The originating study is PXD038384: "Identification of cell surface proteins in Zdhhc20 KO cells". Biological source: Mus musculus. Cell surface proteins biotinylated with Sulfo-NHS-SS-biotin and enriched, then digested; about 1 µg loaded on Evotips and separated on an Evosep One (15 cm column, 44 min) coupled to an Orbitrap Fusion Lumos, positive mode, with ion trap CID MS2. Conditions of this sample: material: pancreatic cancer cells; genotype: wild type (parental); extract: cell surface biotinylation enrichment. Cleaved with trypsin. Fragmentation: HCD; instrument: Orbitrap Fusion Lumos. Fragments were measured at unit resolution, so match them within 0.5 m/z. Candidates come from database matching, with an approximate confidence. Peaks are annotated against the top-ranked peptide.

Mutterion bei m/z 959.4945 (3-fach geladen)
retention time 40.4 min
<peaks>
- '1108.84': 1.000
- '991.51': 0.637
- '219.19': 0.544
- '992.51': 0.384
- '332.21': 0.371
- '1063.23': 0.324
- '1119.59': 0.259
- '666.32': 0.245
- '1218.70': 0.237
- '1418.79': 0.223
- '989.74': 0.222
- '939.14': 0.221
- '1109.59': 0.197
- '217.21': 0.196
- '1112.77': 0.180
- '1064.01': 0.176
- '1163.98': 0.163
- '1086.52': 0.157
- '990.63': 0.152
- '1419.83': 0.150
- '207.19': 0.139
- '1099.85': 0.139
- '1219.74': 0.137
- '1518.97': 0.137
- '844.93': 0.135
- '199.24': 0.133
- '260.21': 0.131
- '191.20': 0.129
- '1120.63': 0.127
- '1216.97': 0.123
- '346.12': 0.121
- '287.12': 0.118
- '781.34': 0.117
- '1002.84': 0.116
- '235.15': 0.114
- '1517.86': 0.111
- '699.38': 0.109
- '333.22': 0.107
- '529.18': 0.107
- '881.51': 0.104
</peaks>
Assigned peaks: 191.20 a2; 219.19 b2; 260.21 y4^2; 332.21 b3; 666.32 y5; 781.34 y6; 844.93 y15^2; 991.51 y8; 992.51 y8 13C; 1002.84 y18^2; 1108.84 y20^2; 1119.59 y9; 1120.63 y9 13C; 1216.97 y22^2; 1218.70 y10; 1219.74 y10 13C; 1418.79 y12; 1419.83 y12 13C; 1517.86 y13
Matches:
#1 FAILTDPNSN(+0.98)DGLVTVVKPIDFETNR [45%]
#2 FAILTDPN(+0.98)SNDGLVTVVKPIDFETNR [40%]